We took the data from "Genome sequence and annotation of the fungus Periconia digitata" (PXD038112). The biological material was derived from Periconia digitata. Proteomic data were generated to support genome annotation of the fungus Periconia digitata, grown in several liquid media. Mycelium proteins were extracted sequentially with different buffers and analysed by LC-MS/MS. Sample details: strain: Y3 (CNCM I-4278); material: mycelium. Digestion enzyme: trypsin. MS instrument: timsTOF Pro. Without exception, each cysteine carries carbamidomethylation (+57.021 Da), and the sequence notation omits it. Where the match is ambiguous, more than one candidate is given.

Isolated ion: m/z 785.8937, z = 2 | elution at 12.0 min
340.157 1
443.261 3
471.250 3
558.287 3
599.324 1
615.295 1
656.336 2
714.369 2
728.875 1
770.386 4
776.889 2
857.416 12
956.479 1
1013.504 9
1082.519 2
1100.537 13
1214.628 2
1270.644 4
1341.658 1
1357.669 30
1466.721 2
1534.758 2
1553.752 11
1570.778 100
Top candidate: NVSGISGVSNGSHISR (prob. 99%)
Theoretical neutral mass: 1569.7859 Da
Matched intensity: 92%
Backbone bonds with an ion: 10 of 15
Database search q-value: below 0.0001
Source protein: Tricalbin (PDIGIT_LOCUS7504, A0A9W4XJP3)
Explained peaks: 599.324 is y5, 656.336 is y6, 770.386 is y7, 857.416 is y8, 956.479 is y9, 1013.504 is y10, 1100.537 is y11, 1270.644 is y13, 1357.669 is y14, 728.875 is y15^2, 471.250 is b5, 558.287 is b6, 615.295 is b7, 714.369 is b8, 1082.519 is y11-H2O, 340.157 is b4-H2O, 443.261 is a5, 776.889 is parent-H2O^2, 1570.778 is parent